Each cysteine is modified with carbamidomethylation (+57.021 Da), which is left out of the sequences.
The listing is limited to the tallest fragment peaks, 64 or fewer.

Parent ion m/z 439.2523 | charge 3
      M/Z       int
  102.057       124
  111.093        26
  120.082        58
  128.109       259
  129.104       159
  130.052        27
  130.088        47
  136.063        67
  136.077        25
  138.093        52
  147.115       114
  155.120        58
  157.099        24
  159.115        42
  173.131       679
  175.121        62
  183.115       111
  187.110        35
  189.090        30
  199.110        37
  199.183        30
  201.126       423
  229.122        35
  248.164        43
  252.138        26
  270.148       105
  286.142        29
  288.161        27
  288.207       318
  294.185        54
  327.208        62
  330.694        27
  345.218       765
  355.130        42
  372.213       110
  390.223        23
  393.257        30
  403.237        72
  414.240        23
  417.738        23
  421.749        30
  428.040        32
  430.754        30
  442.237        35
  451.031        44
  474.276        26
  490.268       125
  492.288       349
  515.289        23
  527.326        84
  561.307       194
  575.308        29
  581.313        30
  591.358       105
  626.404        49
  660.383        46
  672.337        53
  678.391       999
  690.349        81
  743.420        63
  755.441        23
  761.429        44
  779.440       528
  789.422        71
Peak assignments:
y1 +R 175.12
y2 +L 288.21
y3 +D 403.24
y4 +S 490.27
y5 +A 561.31
y6 +E 690.35
y7 +V 789.42
b5 527.33
b7 +VE 755.44
y6-H2O 672.34
imm E 102.06
Candidate sequences:
  LKGVEVEASDLR	0.90
Mods: none
Molecular formula: C56H98N16O20
Theoretical neutral mass: 1314.7143 Da
Precursor error: +15.7 ppm
Matched intensity: 16%
Cleavages seen: 7 of 11
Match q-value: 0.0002
Stretches of unproven order: L1-E5
Probable co-eluting peptide: VTSVFPTK, 2+, precursor 439.76. Ions: y1 147.12, b2 201.13, y2 248.16, b3 288.16, y3 345.22, y4 492.29, y5 591.36, y6 678.39, y7 779.44

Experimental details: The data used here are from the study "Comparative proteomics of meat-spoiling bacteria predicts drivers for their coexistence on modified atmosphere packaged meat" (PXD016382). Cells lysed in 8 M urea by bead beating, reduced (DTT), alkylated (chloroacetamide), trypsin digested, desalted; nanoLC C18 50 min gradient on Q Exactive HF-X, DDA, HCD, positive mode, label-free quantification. The sample: material: bacterial cells; medium: meat simulation medium; time: exponential growth phase. The proteins were cleaved with trypsin. Fragmentation was carried out by HCD, with Q Exactive HF-X as the instrument.